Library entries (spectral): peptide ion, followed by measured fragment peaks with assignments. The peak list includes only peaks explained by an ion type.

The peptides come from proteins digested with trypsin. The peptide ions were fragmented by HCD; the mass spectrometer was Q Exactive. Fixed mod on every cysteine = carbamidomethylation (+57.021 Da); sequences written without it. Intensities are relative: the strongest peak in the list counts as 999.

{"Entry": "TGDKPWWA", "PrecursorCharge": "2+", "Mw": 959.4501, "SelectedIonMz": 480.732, "peak_list": [[159.091,999,"imm W"],[74.060,623,"a1"],[685.329,514,"b6"],[159.076,371,"b2"],[70.066,307,"imm P"],[90.055,254,"y1"],[276.133,225,"y2"],[131.081,173,"a2"],[859.396,115,"y7"],[559.262,104,"y4"],[84.081,104,"imm K-NH3"],[470.215,99,"int. PWW"],[402.196,56,"b4"]]}
Estimated probability: 99%

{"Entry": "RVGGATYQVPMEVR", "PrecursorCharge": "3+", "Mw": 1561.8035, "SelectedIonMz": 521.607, "peak_list": [[631.320,999,"y5"],[136.075,489,"imm Y"],[833.422,434,"b8"],[316.164,320,"y5(2+)"],[542.302,316,"b6"],[705.366,179,"b7"],[524.291,178,"b6-H2O"],[173.091,167,"int. AT"],[730.388,147,"y6"],[274.186,133,"y2"],[534.268,111,"y4"],[904.498,97,"a9"],[344.182,94,"b7-H2O(2+)"],[175.118,92,"y1"],[932.488,76,"b9"],[292.128,69,"int. YQ"],[858.446,68,"y7"],[677.373,67,"a7"],[805.429,66,"a8"],[441.254,62,"b5"],[403.225,60,"y3"],[614.292,44,"y5-NH3"],[353.184,32,"b7(2+)"],[155.081,32,"int. AT-H2O"],[841.419,31,"y7-NH3"],[262.648,27,"b6-H2O(2+)"],[358.141,27,"int. PME"]]}
Estimated probability: 99%

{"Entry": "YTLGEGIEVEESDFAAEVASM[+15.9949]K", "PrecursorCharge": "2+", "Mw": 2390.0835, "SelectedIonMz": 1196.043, "peak_list": [[1429.608,999,"y13"],[1657.720,892,"y15"],[1528.674,620,"y14"],[452.215,577,"y4"],[1300.567,461,"y12"],[1827.830,460,"y17"],[381.178,443,"y3"],[1171.523,423,"y11"],[751.362,381,"y7"],[551.283,369,"y5"],[716.360,349,"b7-H2O"],[1365.614,342,"y13-CH4SO"],[680.326,328,"y6"],[1593.721,284,"y15-CH4SO"],[706.374,279,"a7"],[863.410,267,"b8"],[734.367,247,"b7"],[969.466,246,"y9"],[822.398,244,"y8"],[962.482,233,"b9"],[1187.550,230,"precursor-H2O(2+) isotope"],[845.398,229,"b8-H2O"],[603.275,223,"b6-H2O"],[944.466,217,"b9-H2O"],[1464.673,216,"y14-CH4SO"],[564.264,213,"b5"],[621.284,197,"b6"],[1084.484,183,"y10"],[1770.809,172,"y16"],[300.154,171,"int. LGE"],[247.106,167,"b2-H2O"],[546.254,160,"b5-H2O"],[1236.565,159,"y12-CH4SO"],[360.189,158,"b3-H2O"],[1107.531,155,"y11-CH4SO"],[1639.700,153,"y15-H2O"],[1411.602,151,"y13-H2O"],[388.216,146,"y4-CH4SO"],[357.175,145,"int. LGEG"],[265.117,138,"b2"],[536.270,124,"a5"],[1091.520,123,"b10"],[244.091,123,"int. GEG"],[1763.830,123,"y17-CH4SO"],[1187.045,116,"precursor-H2O(2+)"],[294.147,114,"y2"]]}
Estimated probability: 99%

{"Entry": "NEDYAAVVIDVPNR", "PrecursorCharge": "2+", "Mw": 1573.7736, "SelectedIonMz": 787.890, "peak_list": [[812.456,999,"y7"],[982.563,696,"y9"],[911.526,631,"y8"],[485.281,587,"y4"],[386.213,505,"y3"],[1053.603,487,"y10"],[600.307,461,"y5"],[244.092,446,"b2"],[359.119,443,"b3"],[713.393,403,"y6"],[136.075,233,"imm Y"],[1216.662,207,"y11"],[1331.685,206,"y12"],[175.118,183,"y1"],[763.318,176,"b7"],[593.215,172,"b5"],[216.096,169,"a2"],[522.179,152,"b4"],[664.251,146,"b6"],[647.228,145,"b6-NH3"]]}
Estimated probability: 99%